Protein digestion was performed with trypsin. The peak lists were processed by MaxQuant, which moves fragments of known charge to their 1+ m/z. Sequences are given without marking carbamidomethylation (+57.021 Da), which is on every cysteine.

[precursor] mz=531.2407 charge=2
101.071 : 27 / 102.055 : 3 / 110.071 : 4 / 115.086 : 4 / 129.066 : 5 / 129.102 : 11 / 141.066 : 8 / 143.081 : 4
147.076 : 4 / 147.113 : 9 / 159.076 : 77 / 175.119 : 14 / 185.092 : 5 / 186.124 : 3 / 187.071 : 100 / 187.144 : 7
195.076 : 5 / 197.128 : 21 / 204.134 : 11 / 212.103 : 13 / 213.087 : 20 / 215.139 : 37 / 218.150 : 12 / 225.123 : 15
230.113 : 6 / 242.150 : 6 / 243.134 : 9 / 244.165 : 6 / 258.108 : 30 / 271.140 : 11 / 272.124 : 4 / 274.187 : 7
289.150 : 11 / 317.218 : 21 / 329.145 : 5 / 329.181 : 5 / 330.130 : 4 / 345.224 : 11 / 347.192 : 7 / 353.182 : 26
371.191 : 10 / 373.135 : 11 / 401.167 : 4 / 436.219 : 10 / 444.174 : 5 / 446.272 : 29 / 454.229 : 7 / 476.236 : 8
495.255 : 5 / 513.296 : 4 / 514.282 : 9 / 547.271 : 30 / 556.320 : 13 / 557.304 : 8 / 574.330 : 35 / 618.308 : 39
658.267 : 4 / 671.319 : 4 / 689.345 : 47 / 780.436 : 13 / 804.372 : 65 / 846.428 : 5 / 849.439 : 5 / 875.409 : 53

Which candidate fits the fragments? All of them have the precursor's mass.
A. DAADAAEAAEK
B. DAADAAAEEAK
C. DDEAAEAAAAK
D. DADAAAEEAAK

Best fit: B

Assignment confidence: high
Fragment annotation:
- immonium E, 102.055
- int AA-CO, 115.086
- y1-H2O, 129.102
- int AA, 143.081
- y1, 147.113
- a2, 159.076
- b2, 187.071
- y2, 218.150
- a3, 230.113
- b3, 258.108
- int AAE, 272.124
- int AADA, 329.145
- y3-H2O, 329.181
- int AEE, 330.130
- y3, 347.192
- b4, 373.135
- int AAEE, 401.167
- b5, 444.174
- y4, 476.236
- y5, 547.271
- y6, 618.308
- y7, 689.345
- y8, 804.372
- y9, 875.409